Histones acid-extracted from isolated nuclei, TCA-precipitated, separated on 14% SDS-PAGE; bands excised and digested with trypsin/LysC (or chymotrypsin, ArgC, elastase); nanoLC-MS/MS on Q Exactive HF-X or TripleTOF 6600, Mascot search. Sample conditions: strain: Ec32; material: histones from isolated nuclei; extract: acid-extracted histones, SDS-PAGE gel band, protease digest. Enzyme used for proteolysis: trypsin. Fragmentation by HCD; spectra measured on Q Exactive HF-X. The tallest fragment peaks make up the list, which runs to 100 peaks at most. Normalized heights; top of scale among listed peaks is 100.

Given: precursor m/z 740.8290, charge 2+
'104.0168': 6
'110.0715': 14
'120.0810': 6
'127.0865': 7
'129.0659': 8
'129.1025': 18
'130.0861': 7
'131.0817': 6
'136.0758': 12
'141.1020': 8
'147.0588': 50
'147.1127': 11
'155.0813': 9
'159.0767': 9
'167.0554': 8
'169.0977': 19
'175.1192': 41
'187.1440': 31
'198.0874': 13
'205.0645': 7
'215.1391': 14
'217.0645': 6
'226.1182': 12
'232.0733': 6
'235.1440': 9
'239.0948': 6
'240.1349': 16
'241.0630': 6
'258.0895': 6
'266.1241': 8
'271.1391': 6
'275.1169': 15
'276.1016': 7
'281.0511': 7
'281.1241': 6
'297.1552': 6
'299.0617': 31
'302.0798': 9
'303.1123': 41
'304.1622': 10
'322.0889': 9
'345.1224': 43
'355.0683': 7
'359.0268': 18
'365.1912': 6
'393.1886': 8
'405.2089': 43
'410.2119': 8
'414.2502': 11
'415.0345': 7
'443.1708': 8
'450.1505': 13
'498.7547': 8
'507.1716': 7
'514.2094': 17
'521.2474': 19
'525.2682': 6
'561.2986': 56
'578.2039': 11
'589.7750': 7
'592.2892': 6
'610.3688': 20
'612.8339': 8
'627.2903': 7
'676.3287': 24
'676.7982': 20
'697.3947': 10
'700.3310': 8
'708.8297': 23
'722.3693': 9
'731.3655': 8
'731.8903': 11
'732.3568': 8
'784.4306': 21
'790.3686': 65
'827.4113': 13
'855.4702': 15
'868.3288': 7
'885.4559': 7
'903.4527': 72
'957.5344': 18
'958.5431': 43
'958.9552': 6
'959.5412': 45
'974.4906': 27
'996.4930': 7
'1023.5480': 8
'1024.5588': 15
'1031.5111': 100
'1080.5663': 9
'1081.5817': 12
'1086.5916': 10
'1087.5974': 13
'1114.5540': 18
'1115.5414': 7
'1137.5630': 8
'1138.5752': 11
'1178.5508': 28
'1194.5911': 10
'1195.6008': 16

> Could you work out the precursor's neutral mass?
The neutral mass is 1479.643 Da, from (m/z − 1.00728) × 2.

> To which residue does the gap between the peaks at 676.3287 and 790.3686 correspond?
Observed difference: 114.0399. Matching residue: asparagine (N). Residue mass: 114.0429.

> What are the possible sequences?
AGC[Propionamide]M[Oxidation]GALNDGVTER (0.90)

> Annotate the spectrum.
b2 129.0659, y1 175.1192, a3 275.1169, M[Oxidation]GA internal 276.1016, b3 303.1123, y2 304.1622, y3 405.2089, b5-CH4SO 443.1708, b4 450.1505, b5 507.1716, b6-CH4SO 514.2094, y5 561.2986, b6 578.2039, y11(2+) 589.7750, b7-CH4SO 627.2903, y6 676.3287, y12(2+) 676.7982, p-CH4SO(2+) 708.8297, y7 790.3686, y8 903.4527, y9 974.4906, y10 1031.5111, y11-CH4SO 1114.5540, y11 1178.5508

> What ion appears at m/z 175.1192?
That peak, m/z 175.1192, is y1: the last residue (R), charge 1+.